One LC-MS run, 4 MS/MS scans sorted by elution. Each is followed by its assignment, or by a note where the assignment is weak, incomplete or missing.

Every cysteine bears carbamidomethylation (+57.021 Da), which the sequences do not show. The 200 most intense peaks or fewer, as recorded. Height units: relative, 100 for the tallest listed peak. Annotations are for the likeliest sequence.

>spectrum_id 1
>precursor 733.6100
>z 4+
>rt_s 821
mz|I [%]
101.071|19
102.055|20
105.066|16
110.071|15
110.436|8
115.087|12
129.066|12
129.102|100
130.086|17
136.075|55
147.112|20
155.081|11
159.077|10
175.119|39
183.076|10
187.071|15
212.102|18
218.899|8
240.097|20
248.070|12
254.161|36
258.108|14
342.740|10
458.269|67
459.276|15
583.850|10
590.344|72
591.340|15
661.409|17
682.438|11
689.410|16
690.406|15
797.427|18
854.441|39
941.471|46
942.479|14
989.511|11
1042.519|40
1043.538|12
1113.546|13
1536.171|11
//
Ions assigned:
* 175.119 = y1 +R
* 458.269 = y4 +PSV
* 797.427 = y7 +PNQ
* 854.441 = y8 +G
* 941.471 = y9 +S
* 1042.519 = y10 +T
* 1113.546 = y11 +A
* 254.161 = b2 +PR
* 590.344 = b6
* 689.410 = b7 +V
* 661.409 = a7
* 155.081 = internal GP
* 159.077 = internal GE-28
* 187.071 = internal GE
* 212.102 = internal PN
* 240.097 = internal GEA-18
* 258.108 = internal GEA
* 101.071 = imm Q
* 102.055 = imm E
* 459.276 = y4 13C
* 942.479 = y9 13C
Putative IDs:
  PRPAPAVGEAEDKEN(+0.98)QQATSGPNQPSVR, tentative, 45%
  PRPAPAVGEAEDKENQ(+0.98)QATSGPNQPSVR, doubtful, 20%
  PRPAPAVGEAEDKENQQ(+0.98)ATSGPNQPSVR, doubtful, 20%
  another sequence or form, doubtful, 15%
The doubt is over which residue is modified.
Protein: Y-box-binding protein 3 (YBX3, P16989)

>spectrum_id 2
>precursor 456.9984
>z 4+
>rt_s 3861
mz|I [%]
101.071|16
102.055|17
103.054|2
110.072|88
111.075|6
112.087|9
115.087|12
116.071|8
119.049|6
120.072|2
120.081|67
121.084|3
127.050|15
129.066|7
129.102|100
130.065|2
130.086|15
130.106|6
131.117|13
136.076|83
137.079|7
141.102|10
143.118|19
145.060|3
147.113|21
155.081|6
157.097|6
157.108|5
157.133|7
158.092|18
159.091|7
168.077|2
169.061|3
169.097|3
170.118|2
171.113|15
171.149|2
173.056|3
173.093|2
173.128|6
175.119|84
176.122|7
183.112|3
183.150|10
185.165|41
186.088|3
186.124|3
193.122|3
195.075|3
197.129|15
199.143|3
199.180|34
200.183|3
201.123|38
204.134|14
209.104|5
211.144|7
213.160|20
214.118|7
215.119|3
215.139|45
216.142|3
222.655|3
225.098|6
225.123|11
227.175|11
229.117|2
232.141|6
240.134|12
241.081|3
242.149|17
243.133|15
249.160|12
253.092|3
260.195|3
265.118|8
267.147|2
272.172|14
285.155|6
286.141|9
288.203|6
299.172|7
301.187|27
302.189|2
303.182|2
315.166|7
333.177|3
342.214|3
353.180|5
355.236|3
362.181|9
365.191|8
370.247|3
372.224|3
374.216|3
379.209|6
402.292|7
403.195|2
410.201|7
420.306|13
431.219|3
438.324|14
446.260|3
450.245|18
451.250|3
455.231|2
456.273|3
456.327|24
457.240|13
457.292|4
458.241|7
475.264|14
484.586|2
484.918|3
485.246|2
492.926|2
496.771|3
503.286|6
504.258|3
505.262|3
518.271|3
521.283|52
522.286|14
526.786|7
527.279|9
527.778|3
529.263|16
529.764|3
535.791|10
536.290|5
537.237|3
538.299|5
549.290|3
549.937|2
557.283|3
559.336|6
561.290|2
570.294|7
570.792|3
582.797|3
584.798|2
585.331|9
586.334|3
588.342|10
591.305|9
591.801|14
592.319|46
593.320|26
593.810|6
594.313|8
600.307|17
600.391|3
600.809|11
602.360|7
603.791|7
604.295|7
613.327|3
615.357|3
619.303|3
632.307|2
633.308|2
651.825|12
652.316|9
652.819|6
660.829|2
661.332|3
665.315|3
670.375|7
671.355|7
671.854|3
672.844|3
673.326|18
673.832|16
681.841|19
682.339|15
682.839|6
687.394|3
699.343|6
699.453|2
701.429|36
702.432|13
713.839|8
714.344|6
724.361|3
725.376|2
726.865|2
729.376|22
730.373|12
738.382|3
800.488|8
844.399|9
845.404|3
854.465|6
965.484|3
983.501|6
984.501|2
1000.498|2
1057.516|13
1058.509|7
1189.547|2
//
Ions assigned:
* 175.119 = y1 +R
* 232.141 = y2 +G
* 379.209 = y3 +F
* 450.245 = y4 +A
* 521.283 = y5 +A
* 592.319 = y6 +A
* 729.376 = y7 +H
* 365.191 = y7^2
* 844.399 = y8 +D
* 315.166 = y9^3 +V
* 1000.498 = y10 +G
* 1057.516 = y11 +G
* 529.263 = y11^2
* 353.180 = y11^3
* 671.355 = y14^2 +GVK
* 243.133 = b2 +LE
* 157.108 = y1-18
* 158.092 = y1-17
* 362.181 = y3-17
* 504.258 = y5-17
* 584.798 = y12-17^2
* 726.865 = y15-17^2
* 225.123 = b2-18
* 215.139 = a2
* 214.118 = internal GGV
* 285.155 = internal QGV
* 299.172 = internal LQG
* 342.214 = internal GVKG
* 101.071 = imm Q
* 102.055 = imm E
* 110.072 = imm H
* 112.087 = imm R-17
* 120.081 = imm F
* 111.075 = imm H 13C
* 121.084 = imm F 13C
* 176.122 = y1 13C
* 215.119 = internal GGV 13C
* 216.142 = a2 13C
* 451.250 = y4 13C
* 522.286 = y5 13C
* 529.764 = y11^2 13C
* 593.320 = y6 13C
* 671.854 = y14^2 13C
* 730.373 = y7 13C
* 845.404 = y8 13C
Putative IDs:
  LELQGVKGGVDHAAAFGR, confident, 99%
PTMs: none; Protein: Glyoxalase domain-containing protein 4 (GLOD4, Q9HC38); Stretches of unproven order: L1-E2, L3-Q4, G5-K7

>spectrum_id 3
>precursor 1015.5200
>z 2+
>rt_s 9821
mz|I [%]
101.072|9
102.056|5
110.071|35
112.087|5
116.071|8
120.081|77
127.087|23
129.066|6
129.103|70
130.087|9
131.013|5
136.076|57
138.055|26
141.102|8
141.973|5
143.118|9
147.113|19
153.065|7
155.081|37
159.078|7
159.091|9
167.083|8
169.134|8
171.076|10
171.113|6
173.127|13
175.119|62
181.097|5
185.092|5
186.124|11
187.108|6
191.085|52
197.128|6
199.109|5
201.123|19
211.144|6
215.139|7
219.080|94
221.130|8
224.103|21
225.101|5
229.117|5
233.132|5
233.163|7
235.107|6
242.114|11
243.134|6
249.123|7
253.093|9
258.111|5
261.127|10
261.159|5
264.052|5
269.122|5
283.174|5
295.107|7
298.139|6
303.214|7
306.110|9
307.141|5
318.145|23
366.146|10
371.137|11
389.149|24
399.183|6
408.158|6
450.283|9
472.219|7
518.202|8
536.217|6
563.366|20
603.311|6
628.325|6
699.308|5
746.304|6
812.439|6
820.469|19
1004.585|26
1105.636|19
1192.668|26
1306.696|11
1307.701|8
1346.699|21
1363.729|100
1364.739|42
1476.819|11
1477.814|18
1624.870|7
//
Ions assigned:
* 175.119 = y1 +R
* 303.214 = y2 +K
* 450.283 = y3 +F
* 563.366 = y4 +L
* 820.469 = y6 +QE
* 1004.585 = y8 +AI
* 1105.636 = y9 +T
* 1192.668 = y10 +S
* 1306.696 = y11 +N
* 1363.729 = y12 +G
* 1476.819 = y13 +I
* 812.439 = y14^2 +F
* 219.080 = b2 +M(+15.99)A
* 306.110 = b3 +S
* 1346.699 = y12-17
* 155.081 = b2-64
* 242.114 = b3-64
* 389.149 = b4-18
* 536.217 = b5-18
* 603.311 = b6-64
* 191.085 = a2
* 143.118 = internal IG-28
* 159.078 = internal AS
* 171.113 = internal IG
* 215.139 = internal EL-28
* 221.130 = internal TF-28
* 233.163 = internal FI-28
* 243.134 = internal EL
* 249.123 = internal TF
* 258.111 = internal QE
* 261.159 = internal FI
* 101.072 = imm Q
* 102.056 = imm E
* 112.087 = imm R-17
* 120.081 = imm F
* 1307.701 = y11 13C
* 1364.739 = y12 13C
* 1477.814 = y13 13C
Putative IDs:
  M(+15.99)ASTFIGNSTAIQELFKR, tentative, 50%
  MSSTFIGNSTAIQELFKR, tentative, 45%
Another sequence also explains some of the peaks.

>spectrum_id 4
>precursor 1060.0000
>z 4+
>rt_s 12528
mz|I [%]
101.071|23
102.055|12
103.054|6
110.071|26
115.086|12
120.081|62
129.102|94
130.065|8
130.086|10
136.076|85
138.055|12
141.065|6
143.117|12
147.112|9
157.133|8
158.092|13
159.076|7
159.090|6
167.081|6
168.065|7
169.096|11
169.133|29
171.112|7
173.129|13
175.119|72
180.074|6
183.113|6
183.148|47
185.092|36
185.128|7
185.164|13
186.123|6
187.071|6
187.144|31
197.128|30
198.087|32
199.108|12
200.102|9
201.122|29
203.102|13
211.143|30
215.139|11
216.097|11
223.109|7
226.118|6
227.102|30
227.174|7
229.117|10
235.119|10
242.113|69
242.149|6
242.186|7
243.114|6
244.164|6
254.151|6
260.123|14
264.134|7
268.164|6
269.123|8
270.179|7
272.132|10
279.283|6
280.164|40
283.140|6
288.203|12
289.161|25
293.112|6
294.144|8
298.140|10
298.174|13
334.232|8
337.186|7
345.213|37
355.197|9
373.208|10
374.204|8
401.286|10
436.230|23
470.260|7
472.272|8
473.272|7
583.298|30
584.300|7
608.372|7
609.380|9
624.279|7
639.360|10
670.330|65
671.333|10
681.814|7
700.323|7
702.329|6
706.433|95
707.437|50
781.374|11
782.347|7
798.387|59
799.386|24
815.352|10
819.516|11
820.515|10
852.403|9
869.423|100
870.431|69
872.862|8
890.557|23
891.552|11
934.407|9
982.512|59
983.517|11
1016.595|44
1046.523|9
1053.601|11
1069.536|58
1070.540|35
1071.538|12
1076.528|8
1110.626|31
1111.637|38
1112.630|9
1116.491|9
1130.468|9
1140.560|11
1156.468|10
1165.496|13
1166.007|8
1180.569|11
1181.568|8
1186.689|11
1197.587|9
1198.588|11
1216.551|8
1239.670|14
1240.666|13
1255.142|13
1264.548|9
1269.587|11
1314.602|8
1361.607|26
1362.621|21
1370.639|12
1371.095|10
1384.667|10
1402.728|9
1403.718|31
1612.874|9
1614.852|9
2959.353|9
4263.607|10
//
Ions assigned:
* 175.119 = y1 +R
* 289.161 = y2 +N
* 436.230 = y3 +F
* 583.298 = y4 +F
* 670.330 = y5 +S
* 798.387 = y6 +Q
* 869.423 = y7 +A
* 982.512 = y8 +L
* 1069.536 = y9 +S
* 1197.587 = y10 +Q
* 242.186 = b2 +KL
* 1140.560 = b9
* 1269.587 = b10 +E
* 1165.496 = b19^2
* 1370.639 = b23^2
* 158.092 = y1-17
* 272.132 = y2-17
* 781.374 = y6-17
* 852.403 = y7-17
* 1180.569 = y10-17
* 1156.468 = b19-18^2
* 1361.607 = b23-18^2
* 268.164 = internal APV
* 280.164 = internal PVT-18
* 298.174 = internal PVT
* 101.071 = imm Q
* 102.055 = imm E
* 120.081 = imm F
* 584.300 = y4 13C
* 671.333 = y5 13C
* 799.386 = y6 13C
* 870.431 = y7 13C
* 983.517 = y8 13C
* 1070.540 = y9 13C
* 1071.538 = y9 13C2
* 1166.007 = b19^2 13C
* 1181.568 = y10-17 13C
* 1198.588 = y10 13C
Putative IDs:
  KLPREEEEEEEDDDEEEKAPVTLLDAQSLAQSFFNR via the M+1 peak, fairly confident, 85%
  another sequence or form, doubtful, 15%
PTMs: none; Protein: Protein phosphatase 1F (PPM1F, P49593); Stretches of unproven order: K1-L2, P3-E9, E11-A19, P20-L23, L24-A26

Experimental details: Sample organism: Homo sapiens. Systematic proteome study of the inflammatory response of primary human endothelial cells and fibroblasts stimulated with interleukin 1-beta, with cells fractionated into secreted, cytoplasmic and nuclear proteins. This dataset holds the cytoplasmic fraction of stimulated umbilical vein endothelial cells only; unstimulated controls are in a separate dataset. Proteolysis was carried out with trypsin. Precursor fragmentation: HCD.